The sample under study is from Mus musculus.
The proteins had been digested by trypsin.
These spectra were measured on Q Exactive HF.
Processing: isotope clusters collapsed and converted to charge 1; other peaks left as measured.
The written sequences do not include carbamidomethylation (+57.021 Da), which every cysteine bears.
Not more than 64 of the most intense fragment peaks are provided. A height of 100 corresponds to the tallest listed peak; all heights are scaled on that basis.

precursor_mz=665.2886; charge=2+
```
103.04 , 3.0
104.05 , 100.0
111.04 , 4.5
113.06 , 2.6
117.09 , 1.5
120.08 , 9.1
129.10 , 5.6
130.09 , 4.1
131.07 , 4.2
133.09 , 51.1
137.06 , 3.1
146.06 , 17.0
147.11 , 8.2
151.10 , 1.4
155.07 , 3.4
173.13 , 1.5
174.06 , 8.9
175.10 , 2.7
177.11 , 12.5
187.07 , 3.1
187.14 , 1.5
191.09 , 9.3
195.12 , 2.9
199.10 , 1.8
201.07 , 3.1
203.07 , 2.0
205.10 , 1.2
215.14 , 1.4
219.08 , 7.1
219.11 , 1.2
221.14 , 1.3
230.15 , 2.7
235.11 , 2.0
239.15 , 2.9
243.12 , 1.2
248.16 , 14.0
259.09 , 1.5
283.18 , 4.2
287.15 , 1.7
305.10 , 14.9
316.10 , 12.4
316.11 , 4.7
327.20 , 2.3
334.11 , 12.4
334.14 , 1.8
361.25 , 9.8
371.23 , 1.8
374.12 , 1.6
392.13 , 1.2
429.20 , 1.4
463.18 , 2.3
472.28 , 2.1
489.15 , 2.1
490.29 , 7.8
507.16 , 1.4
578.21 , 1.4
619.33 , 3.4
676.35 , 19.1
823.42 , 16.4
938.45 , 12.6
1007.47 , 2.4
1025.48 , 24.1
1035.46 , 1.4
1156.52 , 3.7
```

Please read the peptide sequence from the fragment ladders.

The precursor is at m/z 665.2886, its charge is 2+, and its neutral mass is 1328.563 Da.

y ladder from the C-terminus, baseline water + proton = 19.018:
y1 147.11: +128.09 = K
y2 248.16: +101.05 = T
y3 361.25: +113.09 = L/I
y4 490.29: +129.04 = E
y5 619.33: +129.04 = E
y6 676.35: +57.02 = G
y7 823.42: +147.07 = F
y8 938.45: +115.03 = D
y9 1025.48: +87.03 = S
y10 1156.52: +131.04 = M
MH+ exceeds the last y ion by 173.05, corresponding to M with the terminal +42.01

b series (read from the N-terminus; start 1.007, a proton):
b1 174.06: +173.05 = M with the terminal +42.01
b2 305.10: +131.04 = M
b3 392.13: +87.03 = S
b4 507.16: +115.03 = D

Peptide: [Acetyl]-MMSDFGEELTK | calculated mass: 1328.563 Da. Note that the steps do not separate L from I.

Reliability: almost certain, 99%
What each peak is: {"104.05": "imm M", "120.08": "imm F", "129.10": "y1-H2O", "130.09": "y1-NH3", "146.06": "a1", "147.11": "y1", "174.06": "b1", "187.07": "internal-GE", "187.14": "internal-LT-CO", "191.09": "internal-MS-CO", "201.07": "internal-MS-H2O", "203.07": "internal-SD", "205.10": "internal-FG", "215.14": "internal-LT", "219.08": "internal-MS", "230.15": "y2-H2O", "248.16": "y2", "259.09": "internal-EE", "305.10": "b2", "316.10": "internal-MSD-H2O", "316.11": "internal-GEE", "334.11": "internal-MSD", "334.14": "internal-FGE", "361.25": "y3", "374.12": "b3-H2O", "392.13": "b3", "429.20": "internal-GEEL", "463.18": "internal-FGEE", "472.28": "y4-H2O", "489.15": "b4-H2O", "490.29": "y4", "507.16": "b4", "619.33": "y5", "676.35": "y6", "823.42": "y7", "938.45": "y8", "1007.47": "y9-H2O", "1025.48": "y9", "1156.52": "y10"}